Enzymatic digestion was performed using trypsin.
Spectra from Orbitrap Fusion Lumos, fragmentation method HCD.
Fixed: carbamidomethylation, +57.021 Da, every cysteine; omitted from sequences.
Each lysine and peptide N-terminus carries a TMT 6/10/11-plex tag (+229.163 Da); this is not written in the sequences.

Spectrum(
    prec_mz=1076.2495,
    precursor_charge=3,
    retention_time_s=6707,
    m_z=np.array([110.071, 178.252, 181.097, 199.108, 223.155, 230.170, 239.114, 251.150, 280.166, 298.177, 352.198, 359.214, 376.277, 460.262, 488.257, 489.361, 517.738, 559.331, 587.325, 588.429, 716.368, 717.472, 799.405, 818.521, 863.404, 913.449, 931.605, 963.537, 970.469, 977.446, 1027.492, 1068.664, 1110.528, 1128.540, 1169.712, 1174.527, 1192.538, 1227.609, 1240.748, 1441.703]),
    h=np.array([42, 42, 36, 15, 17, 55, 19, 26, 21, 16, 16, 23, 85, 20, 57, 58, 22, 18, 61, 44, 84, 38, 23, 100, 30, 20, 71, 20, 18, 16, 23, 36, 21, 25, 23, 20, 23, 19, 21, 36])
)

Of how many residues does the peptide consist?
26 residues long.

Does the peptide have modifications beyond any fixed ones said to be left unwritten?
Yes, this peptide has oxidation on M5.

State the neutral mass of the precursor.
Take the m/z, subtract 1.00728, multiply what remains by 3, and you get 3225.727 Da.

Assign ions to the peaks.
376.277 (y1), 489.361 (y2), 588.429 (y3), 717.472 (y4), 818.521 (y5), 931.605 (y6), 1068.664 (y7), 1169.712 (y8), 1240.748 (y9), 359.214 (b1), 488.257 (b2), 587.325 (b3), 716.368 (b4), 863.404 (b5), 977.446 (b6), 1192.538 (b9), 799.405 (b5-CH4SO), 913.449 (b6-CH4SO), 970.469 (b7-CH4SO), 1027.492 (b8-CH4SO), 1128.540 (b9-CH4SO), 1174.527 (b9-H2O), 1227.609 (b10-CH4SO), 1441.703 (b12-CH4SO), 460.262 (a2), 559.331 (a3), 181.097 (PT-H2O internal), 199.108 (PT internal), 223.155 (HL-CO internal), 239.114 (TH internal), 251.150 (HL internal), 280.166 (PTV-H2O internal), 298.177 (PTV internal), 352.198 (THL internal), 110.071 (Imm-H), 230.170 (intact tag)

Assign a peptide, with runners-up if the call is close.
EEVEM[+15.9949]NGGTVVDAPTVLATHLTEVIK
Estimated confidence: confident, 99%

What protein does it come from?
Flagellar biosynthesis protein FlhA (flhA, B8FTQ1), residues 461 to 486.

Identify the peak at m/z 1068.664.
Identity of m/z 1068.664: y7 - the last 7 residues (HLTEVIK), charge 1+.